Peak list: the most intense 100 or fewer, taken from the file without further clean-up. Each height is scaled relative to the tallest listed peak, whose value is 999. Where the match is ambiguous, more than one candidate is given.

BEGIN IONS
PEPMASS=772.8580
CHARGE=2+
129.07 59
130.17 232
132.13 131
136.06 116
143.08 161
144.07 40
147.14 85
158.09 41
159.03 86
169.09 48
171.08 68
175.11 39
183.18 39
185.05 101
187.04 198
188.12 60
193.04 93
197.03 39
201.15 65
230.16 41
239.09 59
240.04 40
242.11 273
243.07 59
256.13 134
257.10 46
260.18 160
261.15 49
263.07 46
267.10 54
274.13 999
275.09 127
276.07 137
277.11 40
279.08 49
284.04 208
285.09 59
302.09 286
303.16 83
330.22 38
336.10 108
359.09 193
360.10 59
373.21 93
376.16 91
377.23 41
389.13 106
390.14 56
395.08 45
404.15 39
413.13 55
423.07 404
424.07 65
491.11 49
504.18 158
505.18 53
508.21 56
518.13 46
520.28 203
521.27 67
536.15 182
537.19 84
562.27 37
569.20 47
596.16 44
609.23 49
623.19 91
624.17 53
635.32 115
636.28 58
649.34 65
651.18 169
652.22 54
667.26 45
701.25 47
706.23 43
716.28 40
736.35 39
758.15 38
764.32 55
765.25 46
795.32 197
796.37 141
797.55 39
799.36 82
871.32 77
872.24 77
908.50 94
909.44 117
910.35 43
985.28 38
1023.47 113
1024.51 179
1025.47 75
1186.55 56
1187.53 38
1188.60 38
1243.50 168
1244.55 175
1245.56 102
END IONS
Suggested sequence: DWGYDIC[Carbamidomethyl]DFILK
Probability: 0.99
Other possibilities: none
Modified residues: carbamidomethylation on C7
Formula: C72H101N15O21S
Monoisotopic mass: 1543.7017 Da
Precursor error: -0.2 ppm
Intensity explained: 40%
Cleavages seen: 10 of 11
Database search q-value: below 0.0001
From protein: Methyltransferase type 11 (Tery_3236, Q10ZH3)
Taxon: Trichodesmium erythraeum
Precursor neutral mass: 1543.701 Da
Stretches of unproven order: D1-W2
Explained peaks: 274.13: a2 | 302.09: b2 | 242.11: y2-H2O | 284.04: b2-H2O | 520.28: y4 | 795.32: y6 | 359.09: b3 | 1243.50: y10 | 260.18: y2 | 504.18: b4-H2O | 136.06: imm Y | 635.32: y5 | 1023.47: y8 | 908.50: y7 | 373.21: y3 | 159.03: imm W | 147.14: y1 | 521.27: y4 isotope | 360.10: b3 isotope | 129.07: y1-H2O | 636.28: y5 isotope | 1186.55: y9 | 505.18: b4-H2O isotope | 609.23: a5 | 1187.53: y9 isotope

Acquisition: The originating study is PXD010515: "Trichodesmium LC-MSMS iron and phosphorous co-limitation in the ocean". The sample was prepared from Trichodesmium erythraeum IMS101. Proteins extracted, embedded in polyacrylamide tube gel, reduced, alkylated, trypsin digested, peptides extracted; label-free LC-MS/MS on Orbitrap Fusion. Sample details: strain: IMS101. Peptides were generated by digestion with trypsin. The instrument was Orbitrap Fusion. Fragment m/z values are accurate only to about 0.5.